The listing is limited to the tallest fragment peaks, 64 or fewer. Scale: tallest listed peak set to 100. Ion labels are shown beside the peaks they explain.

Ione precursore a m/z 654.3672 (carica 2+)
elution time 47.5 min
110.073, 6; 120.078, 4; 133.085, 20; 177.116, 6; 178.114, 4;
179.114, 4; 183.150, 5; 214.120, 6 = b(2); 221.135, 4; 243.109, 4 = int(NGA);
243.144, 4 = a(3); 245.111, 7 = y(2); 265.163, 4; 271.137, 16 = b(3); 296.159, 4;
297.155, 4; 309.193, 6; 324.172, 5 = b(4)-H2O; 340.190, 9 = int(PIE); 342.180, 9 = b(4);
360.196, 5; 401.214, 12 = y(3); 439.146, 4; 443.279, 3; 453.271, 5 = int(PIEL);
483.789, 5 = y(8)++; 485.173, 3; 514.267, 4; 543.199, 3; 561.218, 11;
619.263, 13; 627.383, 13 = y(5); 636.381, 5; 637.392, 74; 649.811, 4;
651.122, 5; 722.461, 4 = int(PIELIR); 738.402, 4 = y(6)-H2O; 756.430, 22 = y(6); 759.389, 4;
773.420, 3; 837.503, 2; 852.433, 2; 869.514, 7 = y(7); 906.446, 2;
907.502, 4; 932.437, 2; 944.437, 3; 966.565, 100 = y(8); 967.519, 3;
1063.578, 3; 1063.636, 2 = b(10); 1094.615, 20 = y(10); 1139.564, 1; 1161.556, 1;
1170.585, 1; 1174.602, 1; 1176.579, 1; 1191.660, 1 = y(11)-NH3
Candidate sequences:
1. VNGAPIELIRPE: 99%
Molecular formula: C58H98N16O18
Theoretical neutral mass: 1306.7245 Da
Precursor mass error: -3.6 ppm
Cleavages seen: 8 of 11
Termini: one end was not made by the enzyme

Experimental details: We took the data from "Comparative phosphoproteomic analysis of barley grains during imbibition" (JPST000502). The study asks how after-ripening, which reduces grain dormancy, changes phosphosignaling in barley embryos during water imbibition. Freshly harvested and after-ripened half-grains were imbibed for 0, 1, 3 and 10 h, and the phosphoproteomes of the dissected embryos were compared. Recorded for this sample: organism: Hordeum vulgare; strain: Golden Promise; material: embryo; extract: phosphopeptide enrichment (HAMMOC, titania). Digestion of the proteins employed trypsin. Instrument = TripleTOF 5600.